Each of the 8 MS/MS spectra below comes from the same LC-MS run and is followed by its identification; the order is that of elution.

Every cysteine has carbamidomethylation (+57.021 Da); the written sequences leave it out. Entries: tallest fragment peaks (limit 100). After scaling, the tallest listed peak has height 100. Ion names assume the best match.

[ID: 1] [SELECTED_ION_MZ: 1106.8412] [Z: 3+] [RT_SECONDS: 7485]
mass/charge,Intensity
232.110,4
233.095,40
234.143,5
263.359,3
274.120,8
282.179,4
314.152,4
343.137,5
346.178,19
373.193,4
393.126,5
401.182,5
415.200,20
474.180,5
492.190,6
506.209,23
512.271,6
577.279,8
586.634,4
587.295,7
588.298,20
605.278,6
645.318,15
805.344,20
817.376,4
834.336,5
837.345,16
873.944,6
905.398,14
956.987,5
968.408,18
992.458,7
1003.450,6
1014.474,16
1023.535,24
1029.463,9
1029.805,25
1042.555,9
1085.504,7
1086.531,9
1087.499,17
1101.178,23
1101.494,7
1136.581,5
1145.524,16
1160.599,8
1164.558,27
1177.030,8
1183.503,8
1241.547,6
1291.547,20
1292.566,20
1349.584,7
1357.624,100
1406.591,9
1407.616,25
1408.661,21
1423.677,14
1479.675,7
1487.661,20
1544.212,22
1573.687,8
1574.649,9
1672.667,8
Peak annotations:
234.143  y2
588.298  y5
645.318  y6
805.344  y7
968.408  y8
1291.547  y10
1406.591  y11
1672.667  y13
1087.499  y17(2+)
1357.624  y22(2+)
233.095  b2
346.178  b3
506.209  b4
605.278  b5
1145.524  b10
956.987  b16(2+)
1014.474  b17(2+)
314.152  y6-H2O(2+)
577.279  a5
1101.178  p-NH3(3+)
274.120  internal IC
Match: TMICVPAKEDFLQLHEDWHYCGPQESK, 0.99
Monoisotopic mass: 3317.4944 Da
Explained intensity: 48%
Protein match: Ribonucleases P/MRP protein subunit POP1 (POP1, Q99575)
Precursor neutral mass: 3317.502 Da

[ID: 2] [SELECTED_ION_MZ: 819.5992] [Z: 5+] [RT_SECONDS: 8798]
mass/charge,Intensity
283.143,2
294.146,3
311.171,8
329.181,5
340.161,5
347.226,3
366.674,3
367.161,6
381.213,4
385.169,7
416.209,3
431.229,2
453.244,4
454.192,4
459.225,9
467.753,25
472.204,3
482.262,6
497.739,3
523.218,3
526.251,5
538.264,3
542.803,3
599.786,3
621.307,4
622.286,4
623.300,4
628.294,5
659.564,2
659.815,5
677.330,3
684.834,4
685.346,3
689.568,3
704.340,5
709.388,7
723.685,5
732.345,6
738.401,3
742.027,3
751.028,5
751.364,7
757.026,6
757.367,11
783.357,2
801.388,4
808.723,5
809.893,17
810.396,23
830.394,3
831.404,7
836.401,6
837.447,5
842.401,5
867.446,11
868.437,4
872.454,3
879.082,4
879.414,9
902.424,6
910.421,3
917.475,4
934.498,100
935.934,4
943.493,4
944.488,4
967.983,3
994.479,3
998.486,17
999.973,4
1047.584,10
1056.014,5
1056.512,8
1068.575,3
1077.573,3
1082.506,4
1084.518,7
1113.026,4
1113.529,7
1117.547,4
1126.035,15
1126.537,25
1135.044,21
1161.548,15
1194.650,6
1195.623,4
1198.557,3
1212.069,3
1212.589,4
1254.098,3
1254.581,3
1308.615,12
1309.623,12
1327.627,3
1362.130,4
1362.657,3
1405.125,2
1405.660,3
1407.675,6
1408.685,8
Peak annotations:
381.213  y3
482.262  y4
709.388  y6
837.447  y7
934.498  y8
467.753  y8(2+)
1047.584  y9
1194.650  y10
836.401  y14(2+)
842.401  y22(3+)
538.264  b5
732.345  b7
366.674  b7(2+)
831.404  b8
416.209  b8(2+)
994.479  b9
497.739  b9(2+)
526.251  b10(2+)
1198.557  b11
599.786  b11(2+)
628.294  b12(2+)
684.834  b13(2+)
1056.014  b19(2+)
704.340  b19(3+)
1084.518  b20(2+)
1135.044  b21(2+)
757.026  b21(3+)
1212.069  b23(2+)
917.475  y8-NH3
1254.581  y22-NH3(2+)
1126.035  b21-H2O(2+)
1126.537  b21-NH3(2+)
1254.098  b24-NH3(2+)
1362.130  b26-NH3(2+)
311.171  internal NLT-H2O
329.181  internal NLT
340.161  internal PQN
385.169  internal PGTE
453.244  internal IPQN
472.204  internal PGTES
1056.512  b19(2+) isotope
Match: AISHEGHVYGFGLSNYHQLGTPGTESCFIPQNLTSFK, 0.99
Monoisotopic mass: 4092.9428 Da
Explained intensity: 53%
Protein match: Regulator of chromosome condensation (RCC1, P18754)
Precursor neutral mass: 4092.960 Da

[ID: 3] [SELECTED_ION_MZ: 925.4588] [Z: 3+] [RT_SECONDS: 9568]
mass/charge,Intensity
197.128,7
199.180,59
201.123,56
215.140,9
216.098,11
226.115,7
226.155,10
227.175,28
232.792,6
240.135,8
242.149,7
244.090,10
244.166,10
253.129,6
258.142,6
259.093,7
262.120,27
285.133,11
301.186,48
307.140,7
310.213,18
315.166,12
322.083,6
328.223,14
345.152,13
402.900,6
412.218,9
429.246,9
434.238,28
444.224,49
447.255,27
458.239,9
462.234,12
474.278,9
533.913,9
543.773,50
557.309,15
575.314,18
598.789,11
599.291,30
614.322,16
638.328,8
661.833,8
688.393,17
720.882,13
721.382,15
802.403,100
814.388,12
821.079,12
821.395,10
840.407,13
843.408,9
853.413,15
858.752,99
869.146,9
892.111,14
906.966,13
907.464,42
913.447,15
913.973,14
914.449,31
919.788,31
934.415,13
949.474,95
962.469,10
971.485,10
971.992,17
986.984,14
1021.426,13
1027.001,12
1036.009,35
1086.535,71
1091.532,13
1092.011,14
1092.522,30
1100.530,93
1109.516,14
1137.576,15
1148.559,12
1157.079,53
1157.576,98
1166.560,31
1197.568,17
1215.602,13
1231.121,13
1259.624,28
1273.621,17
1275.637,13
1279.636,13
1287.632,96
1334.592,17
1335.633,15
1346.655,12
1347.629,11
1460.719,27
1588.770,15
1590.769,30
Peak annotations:
244.166  y2
301.186  y3
429.246  y4
614.322  y6
802.403  y8
949.474  y9
1086.535  y10
543.773  y10(2+)
720.882  y13(2+)
906.966  y16(2+)
971.485  y17(2+)
1036.009  y18(2+)
1100.530  y19(2+)
1157.079  y20(2+)
1287.632  y23(2+)
858.752  y23(3+)
201.123  b2
258.142  b3
315.166  b4
462.234  b5
575.314  b6
1334.592  b12
913.447  b16(2+)
986.984  b17(2+)
226.155  y2-H2O
412.218  y4-NH3
1197.568  y11-NH3
598.789  y11-H2O(2+)
599.291  y11-NH3(2+)
962.469  y17-H2O(2+)
1027.001  y18-H2O(2+)
1091.532  y19-H2O(2+)
1092.011  y19-NH3(2+)
1148.559  y20-NH3(2+)
240.135  b3-H2O
444.224  b5-H2O
557.309  b6-H2O
434.238  a5
919.788  p-NH3(3+)
199.180  internal LL-CO
227.175  internal LL
242.149  internal LQ
259.093  internal EE
262.120  internal GGF
285.133  internal HF
721.382  y13(2+) isotope
971.992  y17(2+) isotope
1092.522  y19-NH3(2+) isotope
1157.576  y20(2+) isotope
Match: TVGGFIEEEKEDLLQHFSTANQGPK, 0.99
Monoisotopic mass: 2773.3559 Da
Explained intensity: 69%
Protein match: RNA-binding protein 27 (RBM27, Q9P2N5)
Precursor neutral mass: 2773.355 Da

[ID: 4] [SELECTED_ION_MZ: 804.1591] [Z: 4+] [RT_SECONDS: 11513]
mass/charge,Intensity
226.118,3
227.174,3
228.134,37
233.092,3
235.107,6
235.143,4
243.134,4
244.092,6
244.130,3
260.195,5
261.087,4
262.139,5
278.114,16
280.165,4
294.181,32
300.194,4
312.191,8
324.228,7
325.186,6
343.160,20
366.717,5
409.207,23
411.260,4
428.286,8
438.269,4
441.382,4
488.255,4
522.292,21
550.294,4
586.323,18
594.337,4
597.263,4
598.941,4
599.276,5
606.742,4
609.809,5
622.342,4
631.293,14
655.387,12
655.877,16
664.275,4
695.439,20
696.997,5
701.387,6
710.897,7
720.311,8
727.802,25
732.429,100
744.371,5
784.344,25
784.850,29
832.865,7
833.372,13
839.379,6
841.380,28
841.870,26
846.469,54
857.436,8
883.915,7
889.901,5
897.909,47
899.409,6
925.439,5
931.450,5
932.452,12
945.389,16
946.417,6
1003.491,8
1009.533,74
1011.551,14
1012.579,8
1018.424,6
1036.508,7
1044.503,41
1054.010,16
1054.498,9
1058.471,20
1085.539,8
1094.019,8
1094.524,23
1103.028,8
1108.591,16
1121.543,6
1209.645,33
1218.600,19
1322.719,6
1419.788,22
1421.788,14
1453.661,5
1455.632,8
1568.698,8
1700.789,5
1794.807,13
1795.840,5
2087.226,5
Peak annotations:
262.139  y2
409.207  y3
522.292  y4
732.429  y6
366.717  y6(2+)
846.469  y7
1009.533  y8
1108.591  y9
1209.645  y10
1322.719  y11
1419.788  y12
228.134  b2
343.160  b3
720.311  b13(2+)
841.380  b15(2+)
1794.807  b16
897.909  b16(2+)
598.941  b16(3+)
631.293  b17(3+)
1103.028  b20(2+)
244.130  y2-H2O
701.387  y12-H2O(2+)
832.865  b15-NH3(2+)
1044.503  b19-H2O(2+)
1094.019  b20-H2O(2+)
1094.524  b20-NH3(2+)
227.174  internal LL
235.107  internal FS
243.134  internal IE
244.092  internal QD
278.114  internal YN
294.181  internal PLT-H2O
312.191  internal PLT
324.228  internal LPL
325.186  internal NPL
411.260  internal PLTV
438.269  internal NPLL
586.323  internal PLLFD
599.276  b16(3+) isotope
833.372  b15-NH3(2+) isotope
Match: VQDFSNCSGHLGHIELPLTVYNPLLFDK, 0.99
Monoisotopic mass: 3212.5965 Da
Explained intensity: 61%
Protein match: DNA-directed RNA polymerase I subunit RPA1 (POLR1A, O95602)
Precursor neutral mass: 3212.607 Da

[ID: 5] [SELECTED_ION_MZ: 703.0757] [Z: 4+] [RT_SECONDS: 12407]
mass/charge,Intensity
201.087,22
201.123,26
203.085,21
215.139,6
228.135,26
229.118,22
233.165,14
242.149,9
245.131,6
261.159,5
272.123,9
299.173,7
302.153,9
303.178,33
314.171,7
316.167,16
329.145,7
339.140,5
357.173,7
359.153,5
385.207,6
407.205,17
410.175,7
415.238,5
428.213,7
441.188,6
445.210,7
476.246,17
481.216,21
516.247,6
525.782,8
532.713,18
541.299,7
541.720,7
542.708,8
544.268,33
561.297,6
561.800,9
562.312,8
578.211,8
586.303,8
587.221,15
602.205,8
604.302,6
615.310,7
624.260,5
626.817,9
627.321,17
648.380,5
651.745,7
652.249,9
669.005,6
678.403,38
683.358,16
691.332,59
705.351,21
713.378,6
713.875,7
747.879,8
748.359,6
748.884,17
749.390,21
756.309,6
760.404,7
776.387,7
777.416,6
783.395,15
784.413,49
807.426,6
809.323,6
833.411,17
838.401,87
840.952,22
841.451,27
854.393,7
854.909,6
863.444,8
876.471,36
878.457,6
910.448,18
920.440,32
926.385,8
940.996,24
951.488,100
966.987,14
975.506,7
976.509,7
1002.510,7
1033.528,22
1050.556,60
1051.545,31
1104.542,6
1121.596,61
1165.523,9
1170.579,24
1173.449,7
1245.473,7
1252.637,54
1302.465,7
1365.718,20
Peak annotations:
407.205  y3
544.268  y4
691.332  y5
838.401  y6
951.488  y7
476.246  y7(2+)
1050.556  y8
525.782  y8(2+)
1121.596  y9
561.297  y9(2+)
1252.637  y10
626.817  y10(2+)
1365.718  y11
683.358  y11(2+)
747.879  y12(2+)
783.395  y13(2+)
481.216  b6
926.385  b10
1173.449  b12
587.221  b12(2+)
1033.528  y8-NH3
578.211  b12-H2O(2+)
201.087  internal AE
203.085  internal MA
233.165  internal LF-CO
245.131  internal IM
261.159  internal LF
272.123  internal AAE
302.153  internal MAV
314.171  internal AEI
316.167  internal IMA
339.140  internal GSGH
359.153  internal SAAE
385.207  internal AAEI
415.238  internal IMAV
445.210  internal AEIM
Match: AAGSGHPTSCCSAAEIMAVLFFHTMR, 0.99
Monoisotopic mass: 2808.2604 Da
Explained intensity: 49%
Protein match: Transketolase (TKT, P29401)
Precursor neutral mass: 2808.274 Da

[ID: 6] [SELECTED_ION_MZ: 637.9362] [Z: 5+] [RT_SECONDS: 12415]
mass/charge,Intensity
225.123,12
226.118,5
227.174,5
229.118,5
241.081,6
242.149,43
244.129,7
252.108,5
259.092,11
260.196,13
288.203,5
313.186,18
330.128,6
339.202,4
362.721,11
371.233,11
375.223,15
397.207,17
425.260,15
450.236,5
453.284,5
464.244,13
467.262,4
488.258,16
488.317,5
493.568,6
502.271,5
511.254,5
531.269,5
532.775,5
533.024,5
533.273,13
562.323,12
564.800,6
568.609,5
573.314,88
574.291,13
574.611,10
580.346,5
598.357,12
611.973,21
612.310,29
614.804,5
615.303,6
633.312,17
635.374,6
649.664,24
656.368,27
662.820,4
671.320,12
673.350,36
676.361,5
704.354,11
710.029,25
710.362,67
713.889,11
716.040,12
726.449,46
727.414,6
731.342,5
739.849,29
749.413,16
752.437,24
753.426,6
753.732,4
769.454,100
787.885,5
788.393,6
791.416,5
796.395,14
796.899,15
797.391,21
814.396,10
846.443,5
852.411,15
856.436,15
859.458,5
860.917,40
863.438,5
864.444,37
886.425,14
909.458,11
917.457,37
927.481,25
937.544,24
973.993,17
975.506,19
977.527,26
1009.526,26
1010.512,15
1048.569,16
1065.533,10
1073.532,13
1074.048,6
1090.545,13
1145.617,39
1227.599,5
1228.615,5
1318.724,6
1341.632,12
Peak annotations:
288.203  y2
425.260  y3
562.323  y4
676.361  y5
975.506  y8
488.258  y8(2+)
1090.545  y9
1227.599  y10
1341.632  y11
671.320  y11(2+)
739.849  y12(2+)
493.568  y12(3+)
796.395  y13(2+)
531.269  y13(3+)
860.917  y14(2+)
574.291  y14(3+)
917.457  y15(2+)
611.973  y15(3+)
973.993  y16(2+)
649.664  y16(3+)
1009.526  y17(2+)
673.350  y17(3+)
1073.532  y18(2+)
716.040  y18(3+)
753.732  y19(3+)
863.438  y22(3+)
242.149  b2
598.357  b6
856.436  b8
927.481  b9
1048.569  b19(2+)
788.393  y6-NH3
662.820  y11-NH3(2+)
731.342  y12-NH3(2+)
787.885  y13-NH3(2+)
852.411  y14-NH3(2+)
225.123  b2-NH3
580.346  b6-H2O
710.362  b7-NH3
909.458  b9-H2O
226.118  internal GSV-H2O
227.174  internal LI
229.118  internal VE
241.081  internal EE-H2O
244.129  internal GSV
252.108  internal HN
259.092  internal EE
313.186  internal AIQ
330.128  internal EEA
612.310  y15(3+) isotope
796.899  y13(2+) isotope
Match: IQLGSVEEAIQALIELHNHDLGENHHLR, 0.99
Monoisotopic mass: 3184.6378 Da
Explained intensity: 50%
Protein match: Polypyrimidine tract-binding protein 3 (PTBP3, O95758)
Precursor neutral mass: 3184.645 Da

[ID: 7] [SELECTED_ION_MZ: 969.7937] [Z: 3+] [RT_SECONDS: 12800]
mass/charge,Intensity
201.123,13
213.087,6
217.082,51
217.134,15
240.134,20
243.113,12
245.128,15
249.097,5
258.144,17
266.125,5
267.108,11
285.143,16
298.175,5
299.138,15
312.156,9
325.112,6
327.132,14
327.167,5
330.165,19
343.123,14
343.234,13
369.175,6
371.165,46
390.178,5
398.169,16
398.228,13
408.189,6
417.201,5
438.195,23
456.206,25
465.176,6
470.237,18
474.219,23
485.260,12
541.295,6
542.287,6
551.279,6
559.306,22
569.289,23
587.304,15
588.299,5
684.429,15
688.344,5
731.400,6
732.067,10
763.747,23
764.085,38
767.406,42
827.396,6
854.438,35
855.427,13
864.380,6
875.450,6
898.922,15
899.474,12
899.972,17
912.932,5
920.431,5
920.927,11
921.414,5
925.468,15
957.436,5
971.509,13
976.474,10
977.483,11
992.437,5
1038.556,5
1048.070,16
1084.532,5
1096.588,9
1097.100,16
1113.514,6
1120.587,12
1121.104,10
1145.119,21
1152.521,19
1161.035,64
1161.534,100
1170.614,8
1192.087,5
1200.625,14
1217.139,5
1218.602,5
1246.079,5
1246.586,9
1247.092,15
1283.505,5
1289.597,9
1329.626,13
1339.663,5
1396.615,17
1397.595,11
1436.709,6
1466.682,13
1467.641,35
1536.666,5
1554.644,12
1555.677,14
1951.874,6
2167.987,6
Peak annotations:
371.165  y3
470.237  y4
767.406  y7
854.438  y8
925.468  y9
1038.556  y10
1329.626  y12
1466.682  y13
957.436  y16(2+)
1161.035  y19(2+)
1246.079  y21(2+)
1289.597  y22(2+)
217.082  b2
330.165  b3
417.201  b4
474.219  b5
587.304  b6
266.125  y2-H2O
267.108  y2-NH3
327.167  y6-NH3(2+)
1152.521  y19-NH3(2+)
312.156  b3-H2O
456.206  b5-H2O
569.289  b6-H2O
976.474  b9-H2O
559.306  a6
240.134  internal LSG-H2O
258.144  internal LSG
298.175  internal PSL
408.189  internal PFY
977.483  b9-H2O isotope
1161.534  y19(2+) isotope
1246.586  y21(2+) isotope
1247.092  y21(2+) 2nd isotope
Match: SELSGLPFYWNFHCMLASPSLVSQH, 0.99
Monoisotopic mass: 2906.3520 Da
Explained intensity: 49%
Protein match: Non-homologous end-joining factor 1 (NHEJ1, Q9H9Q4)
Precursor neutral mass: 2906.359 Da

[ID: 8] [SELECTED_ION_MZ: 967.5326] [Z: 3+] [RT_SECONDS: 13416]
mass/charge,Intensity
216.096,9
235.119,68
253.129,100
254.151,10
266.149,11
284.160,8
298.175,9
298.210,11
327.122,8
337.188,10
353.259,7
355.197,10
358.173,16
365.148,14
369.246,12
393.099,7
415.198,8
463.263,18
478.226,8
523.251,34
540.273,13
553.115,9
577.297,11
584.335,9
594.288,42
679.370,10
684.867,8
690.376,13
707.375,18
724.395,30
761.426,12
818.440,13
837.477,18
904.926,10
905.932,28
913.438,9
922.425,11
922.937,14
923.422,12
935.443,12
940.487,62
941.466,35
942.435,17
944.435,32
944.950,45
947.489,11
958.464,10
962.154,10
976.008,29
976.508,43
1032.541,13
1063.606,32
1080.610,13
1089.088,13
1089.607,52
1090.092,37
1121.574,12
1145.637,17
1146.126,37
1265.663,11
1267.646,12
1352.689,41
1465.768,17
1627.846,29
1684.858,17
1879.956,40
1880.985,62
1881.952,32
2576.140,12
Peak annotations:
253.129  y2
463.263  y4
1063.606  y9
1265.663  y11
1352.689  y12
1465.768  y13
1879.956  y17
940.487  y17(2+)
976.008  y18(2+)
1032.541  y19(2+)
1089.088  y20(2+)
1145.637  y21(2+)
254.151  b3
355.197  b4
540.273  b6
724.395  b8
837.477  b9
235.119  y2-H2O
337.188  b4-H2O
523.251  b6-NH3
594.288  b7-NH3
707.375  b8-NH3
266.149  internal PVS-H2O
284.160  internal PVS
298.175  internal PVT
298.210  internal AIL
358.173  internal TNAA
369.246  internal AAIL
415.198  internal PVSM
976.508  y18(2+) isotope
Match: GPVTNAAILLAPVSMLSSDFRPSLPLPH, 0.99
Monoisotopic mass: 2899.5630 Da
Explained intensity: 52%
Protein match: WD repeat-containing protein 18 (WDR18, Q9BV38)
Precursor neutral mass: 2899.576 Da

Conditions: Biological source: Homo sapiens. Sample conditions: strain: LoVo. MS2 fragmentation method: HCD.